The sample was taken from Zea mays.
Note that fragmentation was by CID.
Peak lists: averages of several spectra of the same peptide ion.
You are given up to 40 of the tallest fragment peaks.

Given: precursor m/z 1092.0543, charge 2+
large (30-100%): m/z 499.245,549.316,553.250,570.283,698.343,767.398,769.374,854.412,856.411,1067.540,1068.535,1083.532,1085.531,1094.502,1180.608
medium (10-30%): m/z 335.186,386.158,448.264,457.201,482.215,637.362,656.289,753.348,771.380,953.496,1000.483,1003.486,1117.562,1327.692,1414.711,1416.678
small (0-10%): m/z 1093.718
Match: AIANEAQASFINVSMSTITSK - 99%
Modifications: none
Elemental formula: C93H155N25O33S
Calculated monoisotopic mass: 2182.0940 Da
Backbone bonds with an ion: 13 of 20
Order not fixed by the main ion series: A1-E5, M15-S16, T19-K21
Peaks accounted for: 335.186 is y3; 448.264 is y4; 549.316 is y5; 767.398 is y7; 854.412 is y8; 953.496 is y9; 1067.540 is y10; 1180.608 is y11; 1327.692 is y12; 1414.711 is y13; 499.245 is b5; 570.283 is b6; 698.343 is b7; 769.374 is b8; 856.411 is b9; 1003.486 is b10; 1416.678 is b14; 482.215 is b5-NH3; 553.250 is b6-NH3; 1083.532 is parent-NH3(2+); 386.158 is int ANEA